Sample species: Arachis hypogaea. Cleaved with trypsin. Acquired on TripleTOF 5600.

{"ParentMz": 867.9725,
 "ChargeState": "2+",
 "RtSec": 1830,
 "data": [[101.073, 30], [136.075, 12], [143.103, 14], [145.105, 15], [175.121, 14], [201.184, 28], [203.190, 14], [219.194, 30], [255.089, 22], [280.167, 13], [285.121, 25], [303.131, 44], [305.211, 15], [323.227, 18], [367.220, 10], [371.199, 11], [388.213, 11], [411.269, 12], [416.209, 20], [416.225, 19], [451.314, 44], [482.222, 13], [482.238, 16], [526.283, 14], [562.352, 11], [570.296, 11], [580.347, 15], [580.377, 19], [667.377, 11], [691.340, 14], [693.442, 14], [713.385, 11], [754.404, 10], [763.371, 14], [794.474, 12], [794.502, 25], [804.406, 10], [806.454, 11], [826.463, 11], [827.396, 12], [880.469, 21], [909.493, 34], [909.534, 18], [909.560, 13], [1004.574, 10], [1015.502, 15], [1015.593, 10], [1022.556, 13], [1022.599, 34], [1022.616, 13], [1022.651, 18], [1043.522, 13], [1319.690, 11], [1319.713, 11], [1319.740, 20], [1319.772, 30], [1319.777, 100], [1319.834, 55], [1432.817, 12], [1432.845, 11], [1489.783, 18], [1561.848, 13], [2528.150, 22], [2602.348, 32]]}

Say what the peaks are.
451.314 is y1 | 580.347 is y2 | 693.442 is y3 | 794.502 is y4 | 909.534 is y5 | 1022.599 is y6 | 1319.772 is y9 | 1432.845 is y10 | 303.131 is b3 | 416.209 is b4 | 713.385 is b7 | 826.463 is b8 | 562.352 is y2-18 | 1004.574 is y6-18 | 285.121 is b3-18 | 388.213 is a4 | 526.283 is int PTVLD | 101.073 is imm. Q | 305.211 is whole tag

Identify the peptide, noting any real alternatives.
SSQLPTVLDTLEK(+304.21), probability 99%

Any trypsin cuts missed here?
None were missed.

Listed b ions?
b3, b4, b7 and b8.

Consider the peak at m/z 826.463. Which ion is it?
The peak at m/z 826.463 comes from b8, that is, the first 8 residues (SSQLPTVL), charge 1+.

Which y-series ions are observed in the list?
y1, y2, y3, y4, y5, y6, y9 and y10.